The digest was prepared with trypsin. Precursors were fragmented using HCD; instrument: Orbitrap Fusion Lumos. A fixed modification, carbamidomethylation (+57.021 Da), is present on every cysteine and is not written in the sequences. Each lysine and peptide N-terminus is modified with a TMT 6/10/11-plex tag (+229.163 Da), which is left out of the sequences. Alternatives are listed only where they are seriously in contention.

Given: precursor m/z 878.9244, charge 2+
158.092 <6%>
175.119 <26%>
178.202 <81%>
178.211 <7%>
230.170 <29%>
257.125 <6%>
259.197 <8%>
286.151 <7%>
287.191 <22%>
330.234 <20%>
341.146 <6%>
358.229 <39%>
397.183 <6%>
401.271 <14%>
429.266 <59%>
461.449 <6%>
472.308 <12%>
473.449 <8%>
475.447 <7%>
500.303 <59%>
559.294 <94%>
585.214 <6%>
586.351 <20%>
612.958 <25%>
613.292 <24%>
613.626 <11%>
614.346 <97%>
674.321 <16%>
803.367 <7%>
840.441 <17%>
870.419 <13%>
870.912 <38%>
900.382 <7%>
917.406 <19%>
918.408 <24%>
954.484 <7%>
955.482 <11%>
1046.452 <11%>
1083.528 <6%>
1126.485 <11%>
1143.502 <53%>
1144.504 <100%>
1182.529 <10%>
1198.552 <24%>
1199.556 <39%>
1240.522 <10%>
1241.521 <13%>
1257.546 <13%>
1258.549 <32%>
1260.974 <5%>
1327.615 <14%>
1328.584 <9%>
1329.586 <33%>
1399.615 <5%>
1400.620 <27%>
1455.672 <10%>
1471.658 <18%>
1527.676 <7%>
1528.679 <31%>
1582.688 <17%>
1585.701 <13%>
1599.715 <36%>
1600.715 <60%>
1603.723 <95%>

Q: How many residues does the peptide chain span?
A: 14 residues in total.

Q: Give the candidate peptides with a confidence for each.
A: GAAANPENEDQQQR
Confidence in the match: 99%

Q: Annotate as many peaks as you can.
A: 158.092 -> y1-NH3, 175.119 -> y1, 230.170 -> intact tag, 257.125 -> internal QQ, 259.197 -> a1, 286.151 -> y2-NH3, 287.191 -> b1, 330.234 -> a2, 341.146 -> internal NPE, 358.229 -> b2, 401.271 -> a3, 429.266 -> b3, 472.308 -> a4, 500.303 -> b4, 559.294 -> y4, 585.214 -> internal PENED, 586.351 -> a5, 614.346 -> b5, 674.321 -> y5, 803.367 -> y6, 840.441 -> b7, 870.419 -> precursor-NH3++, 900.382 -> y7-NH3, 917.406 -> y7, 954.484 -> b8, 1046.452 -> y8, 1083.528 -> b9, 1126.485 -> y9-NH3, 1143.502 -> y9, 1198.552 -> b10, 1240.522 -> y10-NH3, 1241.521 -> y10-NH3 M+1, 1257.546 -> y10, 1328.584 -> y11, 1399.615 -> y12

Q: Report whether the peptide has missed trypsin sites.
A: No.

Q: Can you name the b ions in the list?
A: b1, b2, b3, b4, b5, b7, b8, b9 and b10.

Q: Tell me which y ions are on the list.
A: y1, y4, y5, y6, y7, y8, y9, y10, y11 and y12.